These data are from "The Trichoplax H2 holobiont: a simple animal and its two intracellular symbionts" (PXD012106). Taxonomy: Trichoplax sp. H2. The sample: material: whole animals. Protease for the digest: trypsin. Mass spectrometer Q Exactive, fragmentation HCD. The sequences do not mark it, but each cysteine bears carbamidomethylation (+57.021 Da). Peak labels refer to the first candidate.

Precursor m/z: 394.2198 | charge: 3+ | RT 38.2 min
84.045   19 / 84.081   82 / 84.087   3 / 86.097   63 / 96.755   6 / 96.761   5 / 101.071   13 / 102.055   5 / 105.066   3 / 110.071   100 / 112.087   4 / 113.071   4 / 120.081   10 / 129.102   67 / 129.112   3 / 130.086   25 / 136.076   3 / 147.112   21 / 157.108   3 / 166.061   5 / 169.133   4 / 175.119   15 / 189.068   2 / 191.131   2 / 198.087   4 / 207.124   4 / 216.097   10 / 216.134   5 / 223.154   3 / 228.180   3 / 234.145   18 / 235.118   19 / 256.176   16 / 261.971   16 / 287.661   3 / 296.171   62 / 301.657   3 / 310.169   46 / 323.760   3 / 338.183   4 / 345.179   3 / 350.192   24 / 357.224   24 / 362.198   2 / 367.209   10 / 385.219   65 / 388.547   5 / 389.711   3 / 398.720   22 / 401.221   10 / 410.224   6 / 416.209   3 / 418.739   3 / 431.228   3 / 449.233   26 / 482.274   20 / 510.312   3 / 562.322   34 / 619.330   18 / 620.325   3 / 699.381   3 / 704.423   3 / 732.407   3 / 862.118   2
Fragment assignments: 84.045 Imm-E-H2O, 84.081 Imm-K-NH3, 86.097 Imm-L/I, 101.071 Imm-Q, 102.055 Imm-E, 110.071 Imm-H, 112.087 Imm-R-NH3, 120.081 b2-NH3++, 129.102 y1-H2O+, 129.112 a1+, 130.086 y1-NH3+, 147.112 y1+, 198.087 internal SQ-H2O, 207.124 internal PH-CO, 216.097 internal SQ, 216.134 y2-H2O+, 228.180 a2+, 234.145 y2+, 235.118 internal PH, 256.176 b2+, 301.657 b5-NH3++, 310.169 b5++, 338.183 internal HLS, 345.179 y3-NH3+, 350.192 y6++, 357.224 a3+, 362.198 y3+, 367.209 b3-H2O+, 385.219 b3+, 388.547 precursor-NH3+++, 389.711 y7-H2O++, 398.720 y7++, 401.221 b7-H2O++, 410.224 b7++, 431.228 y4-H2O+, 449.233 y4+, 482.274 b4+, 562.322 y5+, 619.330 b5+, 699.381 y6+, 704.423 a6+, 732.407 b6+
Sequences that fit:
#1 RVEPHLSQSK, probability 99%
PTMs: none
Elemental formula: C50H85N17O16
Cleavages seen: 8 of 9
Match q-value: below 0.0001
Protein match: Cilia- and flagella-associated protein 263 (TRIADDRAFT_24214, B3RVE1)
Position in protein: 61-70
Precursor neutral mass: 1179.638 Da
Residues whose order the peaks leave open: R1-V2